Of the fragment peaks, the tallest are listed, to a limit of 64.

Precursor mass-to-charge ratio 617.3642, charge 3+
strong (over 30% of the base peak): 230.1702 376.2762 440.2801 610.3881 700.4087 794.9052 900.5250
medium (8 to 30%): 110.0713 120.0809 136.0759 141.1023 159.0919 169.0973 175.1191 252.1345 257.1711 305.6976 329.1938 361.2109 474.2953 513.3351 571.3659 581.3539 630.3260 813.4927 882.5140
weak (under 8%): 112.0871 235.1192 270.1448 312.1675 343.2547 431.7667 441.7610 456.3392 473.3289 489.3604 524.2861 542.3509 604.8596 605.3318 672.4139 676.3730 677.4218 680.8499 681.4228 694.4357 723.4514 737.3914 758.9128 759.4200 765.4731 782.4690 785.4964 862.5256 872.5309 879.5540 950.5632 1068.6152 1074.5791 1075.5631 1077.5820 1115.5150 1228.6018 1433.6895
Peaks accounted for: [(610.3881, "y3"), (376.2762, "y1"), (900.5250, "b6"), (230.1702, "cleaved tag"), (700.4087, "b4"), (257.1711, "y2++"), (813.4927, "b5"), (513.3351, "y2"), (305.6976, "y3++"), (882.5140, "b6-H2O"), (571.3659, "b3"), (169.0973, "int. PA"), (110.0713, "imm(H)"), (141.1023, "int. PA-CO"), (252.1345, "int. PAT-H2O"), (343.2547, "b1"), (270.1448, "int. PAT"), (681.4228, "y4"), (235.1192, "int. PH"), (782.4690, "y5"), (456.3392, "b2"), (672.4139, "a4"), (785.4964, "a5"), (872.5309, "a6"), (1068.6152, "b8"), (950.5632, "y7")]
Proposed sequence: (tmt)-LLDELSPATAPHK(tmt)
How sure: confident, 99%
Mods: a TMT 6/10/11-plex tag on the N-terminus and a TMT 6/10/11-plex tag on K13
Formula: C78[13C]8H142N18[15N]2O24
Calculated monoisotopic mass: 1849.0715 Da
Precursor error: -0.4 ppm
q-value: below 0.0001
Species: Mus musculus
Observed mass: 1849.071 Da

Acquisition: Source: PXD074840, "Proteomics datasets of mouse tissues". Sampled organism(s): Mus musculus. The sample: strain: C57BL/6N; sex: male and female mixed in TMT set. The proteins were cleaved with trypsin. MS/MS on Orbitrap Exploris 240, fragmentation by HCD.